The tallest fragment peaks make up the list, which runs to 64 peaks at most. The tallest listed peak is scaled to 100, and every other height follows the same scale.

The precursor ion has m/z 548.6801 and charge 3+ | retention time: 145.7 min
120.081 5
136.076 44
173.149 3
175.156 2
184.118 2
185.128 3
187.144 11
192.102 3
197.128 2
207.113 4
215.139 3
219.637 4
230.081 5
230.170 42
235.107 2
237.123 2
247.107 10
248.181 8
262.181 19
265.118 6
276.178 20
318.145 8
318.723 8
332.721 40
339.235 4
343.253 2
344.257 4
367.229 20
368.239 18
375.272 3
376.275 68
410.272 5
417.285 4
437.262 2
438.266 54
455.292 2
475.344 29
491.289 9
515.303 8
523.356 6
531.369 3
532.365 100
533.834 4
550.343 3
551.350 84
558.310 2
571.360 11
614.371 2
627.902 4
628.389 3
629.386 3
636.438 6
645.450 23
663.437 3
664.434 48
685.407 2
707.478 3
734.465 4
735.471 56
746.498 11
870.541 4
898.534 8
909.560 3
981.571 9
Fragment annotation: 376.275 = y1 +K[TMT6plex], 475.344 = y2 +V, 532.365 = y3 +G, 645.450 = y4 +L, 746.498 = y5 +T, 909.560 = y6 +Y, 367.229 = b1 +[TMT6plex]-H, 184.118 = b1^2, 438.266 = b2 +A, 219.637 = b2^2, 551.350 = b3 +L, 276.178 = b3^2, 664.434 = b4 +L, 332.721 = b4^2, 735.471 = b5 +A, 368.239 = b5^2, 898.534 = b6 +Y, 981.571 = b7-H2O, 491.289 = b7-H2O^2, 339.235 = a1, 410.272 = a2, 523.356 = a3, 636.438 = a4, 707.478 = a5, 870.541 = a6, 185.128 = AL internal, 187.144 = TL-CO internal, 197.128 = TL-H2O internal, 207.113 = AY-CO internal, 215.139 = TL internal, 235.107 = AY internal, 237.123 = YT-CO internal, 247.107 = YT-H2O internal, 265.118 = YT internal, 136.076 = imm Y, 230.170 = whole tag
Interpretation: [TMT6plex]-HALLAYTLGVK[TMT6plex]
Match confidence: high, 99%
Formula: C72[13C]8H132N16[15N]2O18; Calculated monoisotopic mass: 1643.0176 Da; Bond coverage: 10 of 10; Measured neutral mass: 1643.018 Da; Specificity: one end was not made by the enzyme; Stretches of unproven order: none

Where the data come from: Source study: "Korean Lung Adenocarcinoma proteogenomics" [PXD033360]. Sample species: Homo sapiens. Recorded for this sample: material: lung tissue; clinical group: never-smoker lung adenocarcinoma without EGFR or ALK alteration; extract: tryptic peptides, high-pH reversed-phase fraction, global proteome; fraction: 9. Digested with trypsin. Fragmentation: HCD; instrument: Q Exactive.